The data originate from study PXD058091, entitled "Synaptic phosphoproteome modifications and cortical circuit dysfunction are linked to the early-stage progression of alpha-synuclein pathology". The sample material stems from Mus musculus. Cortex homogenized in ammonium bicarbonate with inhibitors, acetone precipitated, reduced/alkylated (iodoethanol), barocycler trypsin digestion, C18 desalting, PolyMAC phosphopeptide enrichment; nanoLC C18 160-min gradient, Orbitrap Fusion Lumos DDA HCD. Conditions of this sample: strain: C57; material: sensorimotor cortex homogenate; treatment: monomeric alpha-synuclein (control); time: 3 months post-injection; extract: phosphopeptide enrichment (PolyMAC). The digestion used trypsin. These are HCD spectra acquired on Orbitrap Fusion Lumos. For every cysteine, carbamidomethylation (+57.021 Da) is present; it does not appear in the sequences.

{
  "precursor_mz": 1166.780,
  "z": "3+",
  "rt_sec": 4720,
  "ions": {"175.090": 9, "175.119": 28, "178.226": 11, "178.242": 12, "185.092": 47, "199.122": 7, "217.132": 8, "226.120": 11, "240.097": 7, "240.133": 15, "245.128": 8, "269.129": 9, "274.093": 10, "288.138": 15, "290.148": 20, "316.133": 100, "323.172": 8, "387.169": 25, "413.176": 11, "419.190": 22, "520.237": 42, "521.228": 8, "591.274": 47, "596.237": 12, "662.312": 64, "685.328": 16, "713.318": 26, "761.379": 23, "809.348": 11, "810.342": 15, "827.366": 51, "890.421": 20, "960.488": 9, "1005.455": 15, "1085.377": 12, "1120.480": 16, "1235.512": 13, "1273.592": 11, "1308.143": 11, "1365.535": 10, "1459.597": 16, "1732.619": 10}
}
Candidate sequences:
1) [+42.0106]-AAMAPGGGGS[+79.9663]GSGVNPFLSDS[+79.9663]DEDDDEVAATEDR [20%]
2) [+42.0106]-AAMAPGGGGS[+79.9663]GSGVNPFLS[+79.9663]DSDEDDDEVAATEDR [20%]
3) [+42.0106]-AAMAPGGGGSGS[+79.9663]GVNPFLSDS[+79.9663]DEDDDEVAATEDR [15%]
4) [+42.0106]-AAMAPGGGGSGS[+79.9663]GVNPFLS[+79.9663]DSDEDDDEVAATEDR [15%]
5) none of these [30%]
Same sequence; the site is what is uncertain.
Observed mass: 3497.318 Da
Annotation (first sequence):
ion	m/z
b3	316.133
y6	662.312
y5	591.274
b2	185.092
y4	520.237
y1	175.119
b4	387.169
y7	761.379
y3	419.190
y2	290.148
y8	890.421
y10	1120.480
a3	288.138
y9	1005.455
y11	1235.512
internal-APG	226.120
internal-PF-CO	217.132
internal-PF	245.128